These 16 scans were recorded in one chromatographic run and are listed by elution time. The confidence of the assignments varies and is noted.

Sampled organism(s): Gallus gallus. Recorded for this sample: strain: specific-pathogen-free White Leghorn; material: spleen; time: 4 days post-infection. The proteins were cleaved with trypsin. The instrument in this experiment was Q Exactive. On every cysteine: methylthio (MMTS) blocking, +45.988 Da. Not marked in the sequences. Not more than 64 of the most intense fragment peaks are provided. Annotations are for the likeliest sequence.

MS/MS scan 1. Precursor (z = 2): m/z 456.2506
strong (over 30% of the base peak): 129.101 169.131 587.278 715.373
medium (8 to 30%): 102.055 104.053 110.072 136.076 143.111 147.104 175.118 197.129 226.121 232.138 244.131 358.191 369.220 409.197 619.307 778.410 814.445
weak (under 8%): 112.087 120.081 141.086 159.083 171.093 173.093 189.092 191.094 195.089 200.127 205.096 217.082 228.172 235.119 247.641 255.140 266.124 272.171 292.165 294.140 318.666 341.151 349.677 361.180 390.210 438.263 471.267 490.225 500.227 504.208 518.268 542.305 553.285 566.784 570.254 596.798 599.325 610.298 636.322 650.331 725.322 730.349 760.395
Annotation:
175.118 y1
232.138 y2
361.180 y3
490.225 y4
587.278 y5
294.140 y5^2+
715.373 y6
358.191 y6^2+
814.445 y7
197.129 b2
570.254 y5-NH3
349.677 y6-NH3^2+
169.131 a2
102.055 E immonium
112.087 R-NH3 immonium
Likeliest peptide: PVKPEEGR
Confidence: 99%
PTMs: none
Monoisotopic mass: 910.4872 Da
Precursor mass error: -0.6 ppm
Neutral mass: 910.487 Da

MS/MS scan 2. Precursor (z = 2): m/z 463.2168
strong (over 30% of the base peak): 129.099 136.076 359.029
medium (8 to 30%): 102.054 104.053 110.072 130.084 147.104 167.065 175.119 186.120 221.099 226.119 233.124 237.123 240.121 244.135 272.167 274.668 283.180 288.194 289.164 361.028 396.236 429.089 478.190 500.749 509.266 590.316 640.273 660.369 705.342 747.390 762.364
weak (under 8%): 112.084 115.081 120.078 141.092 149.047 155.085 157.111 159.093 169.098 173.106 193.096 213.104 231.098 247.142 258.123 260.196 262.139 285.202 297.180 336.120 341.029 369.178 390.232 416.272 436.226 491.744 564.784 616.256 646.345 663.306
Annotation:
262.139 y2
390.232 y3
590.316 y5
705.342 y6
762.364 y7
336.120 b3
130.084 y1-NH3
193.096 a2
102.054 E immonium
136.076 Y immonium
Likeliest peptide: YGDAEKDK
Confidence: 75%
Lower-ranked matches: another sequence or form (25%)
Neutral mass: 924.419 Da

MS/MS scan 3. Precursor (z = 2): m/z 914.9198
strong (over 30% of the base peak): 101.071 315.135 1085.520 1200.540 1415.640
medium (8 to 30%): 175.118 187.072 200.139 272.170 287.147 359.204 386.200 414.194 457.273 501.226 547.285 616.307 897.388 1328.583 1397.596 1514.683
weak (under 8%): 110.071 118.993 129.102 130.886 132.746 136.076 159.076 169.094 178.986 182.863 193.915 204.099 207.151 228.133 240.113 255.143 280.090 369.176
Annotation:
175.118 y1
272.170 y2
359.204 y3
616.307 y5
1085.520 y10
1200.540 y11
1328.583 y12
1415.640 y13
1514.683 y14
187.072 b2
315.135 b3
414.194 b4
501.226 b5
255.143 y2-NH3
1397.596 y13-H2O
897.388 b9-NH3
159.076 a2
386.200 a4
200.139 internal-QV-CO
228.133 internal-QV
101.071 Q immonium
Likeliest peptide: GEQVSQN(deam)GLPSDQESPR
Confidence: 99%
PTMs: deamidation on N7
Monoisotopic mass: 1827.8235 Da
Precursor mass error: +0.8 ppm
Neutral mass: 1827.825 Da

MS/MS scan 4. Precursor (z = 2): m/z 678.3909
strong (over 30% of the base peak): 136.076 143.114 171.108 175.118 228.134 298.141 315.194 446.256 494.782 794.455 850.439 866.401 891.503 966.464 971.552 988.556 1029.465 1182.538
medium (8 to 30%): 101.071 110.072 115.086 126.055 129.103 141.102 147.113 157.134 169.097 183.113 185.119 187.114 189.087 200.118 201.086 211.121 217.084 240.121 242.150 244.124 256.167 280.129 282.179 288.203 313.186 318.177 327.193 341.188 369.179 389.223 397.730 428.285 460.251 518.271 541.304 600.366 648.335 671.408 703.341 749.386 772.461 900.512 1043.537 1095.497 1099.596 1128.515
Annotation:
147.113 y1
428.285 y4
600.366 y6
671.408 y7
772.461 y8
900.512 y9
971.552 y10
1099.596 y11
256.167 b3
129.103 y1-H2O
541.304 y11-H2O^2+
115.086 a2
101.071 Q immonium
Likeliest peptide: AAIQAQTAATLPAK picked at isotope +1
Confidence: 90%
PTMs: none
Monoisotopic mass: 1353.7616 Da
Neutral mass: 1354.767 Da (M+1 peak)

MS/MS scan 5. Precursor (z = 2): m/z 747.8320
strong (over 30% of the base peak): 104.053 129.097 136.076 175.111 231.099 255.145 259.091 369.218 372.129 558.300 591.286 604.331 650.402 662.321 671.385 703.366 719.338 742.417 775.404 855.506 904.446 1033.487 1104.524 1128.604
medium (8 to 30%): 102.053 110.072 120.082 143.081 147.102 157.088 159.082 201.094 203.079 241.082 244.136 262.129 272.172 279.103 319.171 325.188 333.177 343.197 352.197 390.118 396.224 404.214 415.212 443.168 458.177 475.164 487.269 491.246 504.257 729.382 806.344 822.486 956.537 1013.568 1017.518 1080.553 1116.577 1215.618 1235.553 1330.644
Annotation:
319.171 y3
591.286 y6
662.321 y7
775.404 y8
904.446 y9
1033.487 y10
1104.524 y11
259.091 b2
241.082 b2-H2O
102.053 a1
231.099 a2
343.197 internal-LASA
104.053 M immonium
Likeliest peptide: EEMAEELASANSGR picked at isotope +1
Confidence: 99%
PTMs: none
Monoisotopic mass: 1492.6464 Da
Neutral mass: 1493.649 Da (M+1 peak)

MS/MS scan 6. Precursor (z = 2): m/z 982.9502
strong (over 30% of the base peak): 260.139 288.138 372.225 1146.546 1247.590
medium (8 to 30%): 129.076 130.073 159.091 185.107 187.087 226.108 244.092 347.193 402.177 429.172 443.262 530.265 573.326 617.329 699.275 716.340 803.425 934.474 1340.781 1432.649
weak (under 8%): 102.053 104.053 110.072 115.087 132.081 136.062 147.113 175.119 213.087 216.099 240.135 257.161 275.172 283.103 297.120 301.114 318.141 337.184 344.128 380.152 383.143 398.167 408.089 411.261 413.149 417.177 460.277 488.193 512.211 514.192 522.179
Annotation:
147.113 y1
275.172 y2
372.225 y3
443.262 y4
617.329 y6
803.425 y8
934.474 y9
1146.546 y11
1247.590 y12
1432.649 y14
288.138 b2
402.177 b3
257.161 y2-H2O
514.192 b4-NH3
699.275 b6-NH3
260.139 a2
213.087 internal-PD
216.099 internal-NE-CO
244.092 internal-NE
283.103 internal-NEG-H2O
301.114 internal-NEG
344.128 internal-PDM
429.172 internal-NEGQ
104.053 M immonium
159.091 W immonium
Likeliest peptide: TWNEGQTPDMSVSSAPQK picked at isotope +2
Confidence: 99%
PTMs: none
Monoisotopic mass: 1961.8789 Da
Neutral mass: 1963.886 Da (M+2 peak)

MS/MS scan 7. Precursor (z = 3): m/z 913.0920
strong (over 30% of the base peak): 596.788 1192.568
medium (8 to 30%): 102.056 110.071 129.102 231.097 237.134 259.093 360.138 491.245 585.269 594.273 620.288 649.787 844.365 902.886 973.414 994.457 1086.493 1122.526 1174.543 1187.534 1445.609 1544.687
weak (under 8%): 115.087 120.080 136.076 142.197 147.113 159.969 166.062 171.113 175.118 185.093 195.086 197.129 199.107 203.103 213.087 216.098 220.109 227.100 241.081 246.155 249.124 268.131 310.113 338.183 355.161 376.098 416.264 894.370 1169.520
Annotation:
147.113 y1
491.245 y4
620.288 y5
994.457 y9
1192.568 y11
596.788 y11^2+
844.365 b7
973.414 b8
1086.493 b9
1187.534 b10
594.273 b10^2+
1445.609 b12
1544.687 b13
129.102 y1-H2O
1174.543 y11-H2O
120.080 b2-H2O^2+
1169.520 b10-H2O
585.269 b10-H2O^2+
649.787 b11-H2O^2+
171.113 internal-PT-CO
197.129 internal-VP
199.107 internal-PT
203.103 internal-TE-CO
213.087 internal-TE-H2O
216.098 internal-NT
231.097 internal-TE
241.081 internal-EE-H2O
259.093 internal-EE
360.138 internal-TEE
102.056 E immonium
Likeliest peptide: KQAEEEEELTEEVPTSSTVENTEK picked at isotope +1
Confidence: 90%
PTMs: none
Monoisotopic mass: 2735.2509 Da
Neutral mass: 2736.254 Da (M+1 peak)

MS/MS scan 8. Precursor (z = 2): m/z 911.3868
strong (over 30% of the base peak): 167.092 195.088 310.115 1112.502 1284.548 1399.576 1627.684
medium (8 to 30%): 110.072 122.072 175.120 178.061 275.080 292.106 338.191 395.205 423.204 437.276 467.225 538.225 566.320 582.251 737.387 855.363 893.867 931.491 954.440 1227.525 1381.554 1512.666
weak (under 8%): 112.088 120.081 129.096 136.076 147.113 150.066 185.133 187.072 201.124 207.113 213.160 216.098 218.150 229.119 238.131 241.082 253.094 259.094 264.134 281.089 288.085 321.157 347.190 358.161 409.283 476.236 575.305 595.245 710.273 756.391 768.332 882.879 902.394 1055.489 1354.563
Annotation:
175.120 y1
467.225 y3
582.251 y4
768.332 y5
855.363 y6
954.440 y7
1055.489 y8
1112.502 y9
1227.525 y10
1284.548 y11
1399.576 y12
1512.666 y13
1627.684 y14
882.879 y15^2+
195.088 b2
310.115 b3
423.204 b4
538.225 b5
595.245 b6
710.273 b7
321.157 y2-NH3
1381.554 y12-H2O
292.106 b3-H2O
167.092 a2
395.205 a4
902.394 precursor-H2O^2+
201.124 internal-TV
229.119 internal-DL
253.094 internal-HD
288.085 internal-N(deam)GD
110.072 H immonium
112.088 R-NH3 immonium
136.076 Y immonium
Likeliest peptide: GHDLN(deam)GDGTVSWDEYR
Confidence: 99%
PTMs: deamidation on N5
Monoisotopic mass: 1820.7602 Da
Precursor mass error: -0.6 ppm
Neutral mass: 1820.759 Da

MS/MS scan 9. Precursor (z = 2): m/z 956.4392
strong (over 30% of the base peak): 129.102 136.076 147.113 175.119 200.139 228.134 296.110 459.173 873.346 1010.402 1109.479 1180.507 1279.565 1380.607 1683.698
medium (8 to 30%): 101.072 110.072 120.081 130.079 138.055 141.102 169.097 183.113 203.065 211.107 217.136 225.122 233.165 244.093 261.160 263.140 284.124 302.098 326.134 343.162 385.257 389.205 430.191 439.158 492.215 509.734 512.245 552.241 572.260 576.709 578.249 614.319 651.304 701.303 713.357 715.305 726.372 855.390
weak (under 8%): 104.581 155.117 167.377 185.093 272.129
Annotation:
147.113 y1
296.110 y2
459.173 y3
572.260 y4
701.303 y5
873.346 y7
1010.402 y8
1109.479 y9
1180.507 y10
1279.565 y11
1380.607 y12
228.134 b2
343.162 b3
430.191 b4
129.102 y1-H2O
211.107 b2-NH3
326.134 b3-NH3
713.357 b7-H2O
200.139 a2
203.065 internal-DS
302.098 internal-GDE
389.205 internal-STTV
439.158 internal-HGDE
110.072 H immonium
136.076 Y immonium
Likeliest peptide: NLDSTTVAVHGDEIYCK picked at isotope +1
Confidence: 99%
PTMs: only the fixed ones
Monoisotopic mass: 1909.8550 Da
Neutral mass: 1910.864 Da (M+1 peak)

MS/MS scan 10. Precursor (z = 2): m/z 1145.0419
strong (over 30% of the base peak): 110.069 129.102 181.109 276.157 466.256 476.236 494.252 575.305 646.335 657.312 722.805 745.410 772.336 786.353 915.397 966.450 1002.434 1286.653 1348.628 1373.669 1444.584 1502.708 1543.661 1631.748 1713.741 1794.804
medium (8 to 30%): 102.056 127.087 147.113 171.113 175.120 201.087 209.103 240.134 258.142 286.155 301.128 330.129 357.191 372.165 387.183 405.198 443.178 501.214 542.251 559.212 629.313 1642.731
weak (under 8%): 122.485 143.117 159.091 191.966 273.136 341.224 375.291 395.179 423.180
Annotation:
147.113 y1
276.157 y2
405.198 y3
476.236 y4
575.305 y5
646.335 y6
745.410 y7
1286.653 y12
1373.669 y13
1502.708 y14
1631.748 y15
1794.804 y16
966.450 y17^2+
286.155 b2
357.191 b3
494.252 b4
657.312 b5
786.353 b6
915.397 b7
1002.434 b8
1444.584 b12
722.805 b12^2+
1543.661 b13
772.336 b13^2+
1642.731 b14
129.102 y1-H2O
258.142 y2-H2O
387.183 y3-H2O
629.313 y6-NH3
466.256 a4
143.117 internal-VA-CO
171.113 internal-VA
181.109 internal-AH-CO
201.087 internal-AE
209.103 internal-AH
273.136 internal-HY-CO
301.128 internal-HY
330.129 internal-AEE
372.165 internal-AHY
395.179 internal-WAH
443.178 internal-EESP
559.212 internal-HYEE
102.056 E immonium
110.069 H immonium
159.091 W immonium
Likeliest peptide: VWAHYEESPSEEVVAVAEEK picked at isotope +1
Confidence: 99%
PTMs: none
Monoisotopic mass: 2287.0645 Da
Neutral mass: 2288.069 Da (M+1 peak)

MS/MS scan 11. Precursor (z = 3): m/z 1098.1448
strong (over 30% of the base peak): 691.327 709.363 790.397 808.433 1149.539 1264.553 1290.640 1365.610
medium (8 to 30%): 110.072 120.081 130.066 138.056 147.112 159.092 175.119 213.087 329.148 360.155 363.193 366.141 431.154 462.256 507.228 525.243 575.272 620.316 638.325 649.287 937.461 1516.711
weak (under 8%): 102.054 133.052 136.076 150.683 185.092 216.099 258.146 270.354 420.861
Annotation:
147.112 y1
363.193 y3
462.256 y4
691.327 y6
790.397 y7
937.461 y8
1149.539 y10
575.272 y10^2+
1264.553 y11
1365.610 y12
525.243 b6
638.325 b7
709.363 b8
808.433 b9
258.146 y2-H2O
130.066 y2-NH3^2+
507.228 b6-H2O
620.316 b7-H2O
185.092 internal-DP-CO
213.087 internal-DP
216.099 internal-SQ
329.148 internal-VND
360.155 internal-PDF
431.154 internal-DWE
102.054 E immonium
110.072 H immonium
120.081 F immonium
159.092 W immonium
Likeliest peptide: ATAGHSIAVSQDDGADDWETDPDFVNDVSEK picked at isotope +1
Confidence: 90%
PTMs: none
Monoisotopic mass: 3290.4124 Da
Neutral mass: 3291.413 Da (M+1 peak)

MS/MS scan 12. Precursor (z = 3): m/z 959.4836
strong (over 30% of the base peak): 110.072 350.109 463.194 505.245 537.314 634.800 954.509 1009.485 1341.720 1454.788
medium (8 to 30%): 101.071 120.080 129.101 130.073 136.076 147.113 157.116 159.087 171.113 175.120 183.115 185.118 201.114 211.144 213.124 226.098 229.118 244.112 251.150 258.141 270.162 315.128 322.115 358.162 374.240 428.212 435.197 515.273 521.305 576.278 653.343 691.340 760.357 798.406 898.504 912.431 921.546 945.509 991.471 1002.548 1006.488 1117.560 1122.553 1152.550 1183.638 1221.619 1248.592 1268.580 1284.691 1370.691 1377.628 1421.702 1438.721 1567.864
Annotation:
175.120 y1
515.273 y4
258.141 y4^2+
912.431 y8
1009.485 y9
505.245 y9^2+
1122.553 y10
1221.619 y11
1006.488 b12
1268.580 b14
634.800 b14^2+
691.340 b15^2+
991.471 y9-H2O
101.071 Q immonium
120.080 F immonium
Likeliest peptide: KGSGGPPPGGVDFDLSSVVLPPGQDGPWR picked at isotope +1
Confidence: 90%
PTMs: none
Monoisotopic mass: 2874.4301 Da
Neutral mass: 2875.429 Da (M+1 peak)

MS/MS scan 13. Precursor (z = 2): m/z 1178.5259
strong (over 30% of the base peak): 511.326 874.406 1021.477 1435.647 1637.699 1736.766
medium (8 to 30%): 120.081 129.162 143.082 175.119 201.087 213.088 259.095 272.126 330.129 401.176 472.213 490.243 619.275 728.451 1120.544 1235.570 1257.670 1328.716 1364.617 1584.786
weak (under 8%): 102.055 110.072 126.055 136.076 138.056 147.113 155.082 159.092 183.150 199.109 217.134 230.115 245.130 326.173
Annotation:
175.119 y1
490.243 y3
874.406 y7
1021.477 y8
1120.544 y9
1235.570 y10
1364.617 y11
1435.647 y12
1637.699 y14
143.082 b2
272.126 b3
619.275 b6
1736.766 b17
155.082 internal-PG
201.087 internal-AE
217.134 internal-FP-CO
245.130 internal-FP
259.095 internal-EE
330.129 internal-AEE
102.055 E immonium
120.081 F immonium
159.092 W immonium
Likeliest peptide: AAEEAFVSDAEDVFPGTEWER picked at isotope +1
Confidence: 99%
PTMs: none
Monoisotopic mass: 2354.0339 Da
Neutral mass: 2355.037 Da (M+1 peak)

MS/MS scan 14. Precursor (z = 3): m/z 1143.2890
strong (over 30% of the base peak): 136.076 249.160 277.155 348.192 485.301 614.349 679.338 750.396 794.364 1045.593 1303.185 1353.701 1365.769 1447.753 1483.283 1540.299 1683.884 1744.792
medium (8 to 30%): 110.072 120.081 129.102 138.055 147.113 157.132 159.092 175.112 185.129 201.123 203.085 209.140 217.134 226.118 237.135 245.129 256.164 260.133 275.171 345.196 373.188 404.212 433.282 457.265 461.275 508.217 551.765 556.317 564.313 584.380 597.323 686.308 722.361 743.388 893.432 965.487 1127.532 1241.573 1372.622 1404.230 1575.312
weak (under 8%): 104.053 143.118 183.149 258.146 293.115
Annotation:
147.113 y1
275.171 y2
404.212 y3
614.349 y5
743.388 y6
1365.769 y12
1045.593 y18^2+
1303.185 y23^2+
1353.701 y24^2+
1404.230 y25^2+
1447.753 y26^2+
1483.283 y27^2+
277.155 b2
348.192 b3
461.275 b4
129.102 y1-H2O
258.146 y2-NH3
597.323 y5-NH3
249.160 a2
433.282 a4
157.132 internal-IA-CO
185.129 internal-IA
201.123 internal-TV
256.164 internal-AIA
136.076 Y immonium
Likeliest peptide: YIAIASTTVETADPEKEIKPALDLLEPIEQK picked at isotope +2
Confidence: 90%
PTMs: none
Monoisotopic mass: 3424.8229 Da
Neutral mass: 3426.845 Da (M+2 peak)

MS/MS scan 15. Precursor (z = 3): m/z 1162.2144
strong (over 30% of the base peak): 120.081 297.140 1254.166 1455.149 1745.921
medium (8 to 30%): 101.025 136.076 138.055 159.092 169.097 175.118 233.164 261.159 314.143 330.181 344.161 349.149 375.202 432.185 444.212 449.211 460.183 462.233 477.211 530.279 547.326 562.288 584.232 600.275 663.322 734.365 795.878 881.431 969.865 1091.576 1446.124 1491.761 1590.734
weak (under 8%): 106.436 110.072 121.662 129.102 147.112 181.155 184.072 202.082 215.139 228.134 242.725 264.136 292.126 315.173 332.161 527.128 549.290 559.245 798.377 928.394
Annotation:
147.112 y1
562.288 y6
663.322 y7
734.365 y8
881.431 y9
1455.149 y27^2+
261.159 b2
375.202 b3
462.233 b4
129.102 y1-H2O
233.164 a2
110.072 H immonium
120.081 F immonium
136.076 Y immonium
Likeliest peptide: FLNSLPTDASENNVCDINPVHYLFATGTAEGK picked at isotope +1
Confidence: 90%
PTMs: only the fixed ones
Monoisotopic mass: 3482.6123 Da
Neutral mass: 3483.621 Da (M+1 peak)

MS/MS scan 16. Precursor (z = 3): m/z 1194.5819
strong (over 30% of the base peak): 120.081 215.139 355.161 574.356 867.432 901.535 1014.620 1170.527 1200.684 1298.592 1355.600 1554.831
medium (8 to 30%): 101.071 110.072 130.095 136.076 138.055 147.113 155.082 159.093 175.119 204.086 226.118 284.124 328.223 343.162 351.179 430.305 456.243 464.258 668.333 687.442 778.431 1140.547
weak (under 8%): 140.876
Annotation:
147.113 y1
430.305 y4
574.356 y6
687.442 y7
901.535 y9
1014.620 y10
1200.684 y11
1554.831 y14
155.082 b2
668.333 b6
867.432 b8
1170.527 b11
1298.592 b12
1355.600 b13
226.118 internal-PQ
284.124 internal-PGE
355.161 internal-PQE
101.071 Q immonium
159.093 W immonium
Likeliest peptide: GPLREDAQSSEQGPGEAAEDPQEWLDVLGSGLLK picked at isotope +3
Confidence: 90%
PTMs: none
Monoisotopic mass: 3577.7172 Da
Neutral mass: 3580.724 Da (M+3 peak)